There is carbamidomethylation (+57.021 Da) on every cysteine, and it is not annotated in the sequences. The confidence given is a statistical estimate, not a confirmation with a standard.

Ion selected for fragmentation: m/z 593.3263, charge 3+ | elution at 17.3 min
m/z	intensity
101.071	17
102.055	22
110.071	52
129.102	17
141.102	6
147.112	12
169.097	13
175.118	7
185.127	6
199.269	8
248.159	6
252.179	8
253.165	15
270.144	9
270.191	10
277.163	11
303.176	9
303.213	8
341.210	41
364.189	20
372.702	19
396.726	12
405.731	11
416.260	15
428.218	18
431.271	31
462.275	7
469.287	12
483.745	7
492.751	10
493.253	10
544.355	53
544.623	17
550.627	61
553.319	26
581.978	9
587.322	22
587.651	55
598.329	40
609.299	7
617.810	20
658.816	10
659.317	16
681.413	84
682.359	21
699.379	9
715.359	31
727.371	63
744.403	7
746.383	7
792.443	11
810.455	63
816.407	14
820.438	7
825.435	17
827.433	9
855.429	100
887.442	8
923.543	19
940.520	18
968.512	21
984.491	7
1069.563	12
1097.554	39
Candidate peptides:
- IRQAEEQIEHLQRK, 99%
Modified residues: none
Monoisotopic mass: 1776.9595 Da
Source protein: E3 ubiquitin-protein ligase BRE1B (RNF40, O75150)
Residues: 730-743
Order not shown by the fragments: I1-R2, Q3-A4
Ion assignments:
- y1, 147.112
- y2, 303.213
- y3, 431.271
- y4, 544.355
- y5, 681.413
- y5^2+, 341.210
- y6, 810.455
- y6^2+, 405.731
- y7, 923.543
- y7^2+, 462.275
- b2, 270.191
- b4, 469.287
- b5, 598.329
- b6, 727.371
- b6^2+, 364.189
- b7, 855.429
- b7^2+, 428.218
- b8, 968.512
- b9, 1097.554
- b10^2+, 617.810
- y1-18, 129.102
- y6-18, 792.443
- y6-18^2+, 396.726
- y12-17^2+, 746.383
- b2-18, 252.179
- b2-17, 253.165
- b10-17^2+, 609.299
- a6, 699.379
- a7, 827.433
- a8, 940.520
- a9, 1069.563
- precursor-18^3+, 587.322
- precursor-17^3+, 587.651
- immonium Q, 101.071
- immonium E, 102.055
- immonium H, 110.071
Further peaks fit a co-eluting peptide: LSPATPTSEGPK (2+), giving y7 715.359, y8 816.407, y9 887.442, y10 984.491

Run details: The sample originates from Homo sapiens. Conditions of this sample: strain: HEK293; material: cells; extract: total proteome; method: SILAC labelling; fraction: 01. For digestion, trypsin was used. The data were collected using HCD fragmentation.